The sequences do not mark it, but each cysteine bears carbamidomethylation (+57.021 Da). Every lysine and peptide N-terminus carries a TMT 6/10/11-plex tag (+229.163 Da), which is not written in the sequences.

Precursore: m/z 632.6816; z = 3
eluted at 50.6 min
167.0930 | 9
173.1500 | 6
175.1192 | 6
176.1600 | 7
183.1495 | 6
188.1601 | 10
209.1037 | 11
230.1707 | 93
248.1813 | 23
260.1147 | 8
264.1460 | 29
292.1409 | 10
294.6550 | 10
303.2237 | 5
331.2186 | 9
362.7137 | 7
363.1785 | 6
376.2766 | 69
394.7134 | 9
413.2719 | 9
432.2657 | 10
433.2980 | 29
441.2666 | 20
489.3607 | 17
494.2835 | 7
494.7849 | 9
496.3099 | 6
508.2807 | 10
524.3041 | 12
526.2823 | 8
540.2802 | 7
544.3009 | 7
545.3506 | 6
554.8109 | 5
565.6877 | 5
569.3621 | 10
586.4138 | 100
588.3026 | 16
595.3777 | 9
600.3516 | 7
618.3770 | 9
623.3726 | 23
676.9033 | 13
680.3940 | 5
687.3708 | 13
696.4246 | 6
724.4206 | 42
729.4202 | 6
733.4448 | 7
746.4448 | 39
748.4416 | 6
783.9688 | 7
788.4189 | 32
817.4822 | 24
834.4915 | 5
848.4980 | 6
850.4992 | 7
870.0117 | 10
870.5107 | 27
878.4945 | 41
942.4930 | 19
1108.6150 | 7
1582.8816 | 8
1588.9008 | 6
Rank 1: PNM[+15.9949]VTPGHACPIK - 99%
Elemental formula: C77[13C]8H140N20[15N]2O22S2; Calculated mass: 1895.0163 Da; Intensity explained: 60%; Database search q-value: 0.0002; Source protein: Fructose-bisphosphate aldolase C (Aldoc, P05063); Residues: 231-243
Assignments:
y1: 376.2766
y2: 489.3607
y3: 586.4138
y4: 746.4448
y5: 817.4822
y8: 1108.6150
y8++: 554.8109
b2: 441.2666
b3: 588.3026
b4: 687.3708
b5: 788.4189
b7: 942.4930
b8++: 540.2802
y4-NH3: 729.4202
b3-CH4SO: 524.3041
b4-CH4SO: 623.3726
b5-CH4SO: 724.4206
b7-CH4SO: 878.4945
a2: 413.2719
PGH internal: 292.1409
PGHA internal: 363.1785
intact tag: 230.1707

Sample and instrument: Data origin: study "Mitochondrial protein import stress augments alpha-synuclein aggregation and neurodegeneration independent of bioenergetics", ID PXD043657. Derived from Mus musculus. Sample details: material: spinal cord, Triton X-100 insoluble fraction; extract: 0.5% Triton X-100 insoluble fraction. Proteolytic enzyme: trypsin. MS/MS acquired on Orbitrap Fusion Lumos.